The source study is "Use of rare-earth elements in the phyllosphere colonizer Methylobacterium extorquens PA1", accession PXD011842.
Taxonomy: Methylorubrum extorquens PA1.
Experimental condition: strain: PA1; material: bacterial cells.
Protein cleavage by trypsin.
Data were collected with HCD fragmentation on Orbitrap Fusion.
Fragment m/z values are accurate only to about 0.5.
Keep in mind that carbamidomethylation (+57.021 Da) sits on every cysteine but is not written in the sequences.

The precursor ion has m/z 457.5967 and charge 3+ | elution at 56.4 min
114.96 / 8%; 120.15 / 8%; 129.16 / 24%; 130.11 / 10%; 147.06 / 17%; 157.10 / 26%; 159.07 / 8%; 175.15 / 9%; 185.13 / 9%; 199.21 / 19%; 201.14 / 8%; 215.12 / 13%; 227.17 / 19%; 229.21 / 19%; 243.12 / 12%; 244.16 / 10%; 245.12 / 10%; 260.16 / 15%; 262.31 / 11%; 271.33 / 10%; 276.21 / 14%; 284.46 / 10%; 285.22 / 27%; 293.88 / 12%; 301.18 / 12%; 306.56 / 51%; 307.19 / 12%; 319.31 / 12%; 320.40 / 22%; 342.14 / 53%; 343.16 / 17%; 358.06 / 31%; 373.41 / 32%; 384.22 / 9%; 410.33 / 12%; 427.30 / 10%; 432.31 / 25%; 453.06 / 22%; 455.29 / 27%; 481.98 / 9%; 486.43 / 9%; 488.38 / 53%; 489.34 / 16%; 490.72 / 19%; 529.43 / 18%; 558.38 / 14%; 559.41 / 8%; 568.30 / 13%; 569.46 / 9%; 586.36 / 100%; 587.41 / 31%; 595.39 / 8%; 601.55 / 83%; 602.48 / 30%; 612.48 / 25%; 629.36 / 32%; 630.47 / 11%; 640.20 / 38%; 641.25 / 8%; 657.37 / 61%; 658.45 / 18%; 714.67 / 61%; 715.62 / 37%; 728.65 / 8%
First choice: SRGGGNGALIDLLK (prob. 0.99)
Calculated mass: 1369.7678 Da | Bond coverage: 9 of 13 | Protein: Ribonuclease D (rnd, A0A2N9AQ72) | Protein positions: 299-312 | Measured neutral mass: 1369.768 Da | Stretches of unproven order: S1-G3, G4-N6
Ions assigned: 147.06: y1, 260.16: y2, 373.41: y3, 488.38: y4, 601.55: y5, 714.67: y6, 301.18: b3, 529.43: b6, 586.36: b7, 293.88: b7(2+), 657.37: b8, 129.16: y1-H2O, 227.17: b2-NH3, 358.06: b4 or y6(2+), 489.34: y4+i, 587.41: b7+i, 602.48: y5+i, 658.45: b8+i, 715.62: y6+i